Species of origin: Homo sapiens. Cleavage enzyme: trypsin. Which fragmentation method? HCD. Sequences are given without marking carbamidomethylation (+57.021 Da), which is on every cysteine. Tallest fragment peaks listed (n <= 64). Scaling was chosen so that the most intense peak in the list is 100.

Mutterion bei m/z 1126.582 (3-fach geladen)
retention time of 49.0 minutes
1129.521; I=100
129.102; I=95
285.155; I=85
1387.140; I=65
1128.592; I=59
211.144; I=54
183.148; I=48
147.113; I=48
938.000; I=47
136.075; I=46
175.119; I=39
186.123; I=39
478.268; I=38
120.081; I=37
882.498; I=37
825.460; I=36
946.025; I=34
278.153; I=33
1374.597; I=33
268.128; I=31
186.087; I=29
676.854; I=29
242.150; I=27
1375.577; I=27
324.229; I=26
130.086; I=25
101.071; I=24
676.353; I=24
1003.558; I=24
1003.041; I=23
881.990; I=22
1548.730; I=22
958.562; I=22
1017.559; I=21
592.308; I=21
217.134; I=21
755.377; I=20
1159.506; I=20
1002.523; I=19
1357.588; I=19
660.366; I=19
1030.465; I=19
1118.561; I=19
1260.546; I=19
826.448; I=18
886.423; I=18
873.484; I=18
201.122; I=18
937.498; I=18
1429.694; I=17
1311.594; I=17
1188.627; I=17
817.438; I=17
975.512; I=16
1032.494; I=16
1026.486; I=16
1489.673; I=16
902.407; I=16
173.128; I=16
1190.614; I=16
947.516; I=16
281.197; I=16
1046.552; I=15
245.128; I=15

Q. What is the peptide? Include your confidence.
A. GKLPPGPTPLPFIGNYLQLNTEQM[Oxidation]YNSLMK, confident

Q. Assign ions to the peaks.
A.
129.102: y1-H2O
285.155: int IGN
147.113: y1
136.075: imm. Y
186.123: b2
478.268: y4
120.081: imm. F
882.498: b17++ isotope
825.460: b16++
946.025: b18++
278.153: y2
1374.597: y11
130.086: y1-NH3
101.071: imm. Q
881.990: b17++
958.562: b10
592.308: y5
755.377: y6
1159.506: y9
1030.465: y8
1260.546: y10
873.484: b17-NH3++
902.407: y7
281.197: b3-H2O

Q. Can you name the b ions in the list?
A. b2, b10, b16, b17 and b18.

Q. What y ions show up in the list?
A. y1, y2, y4, y5, y6, y7, y8, y9, y10 and y11.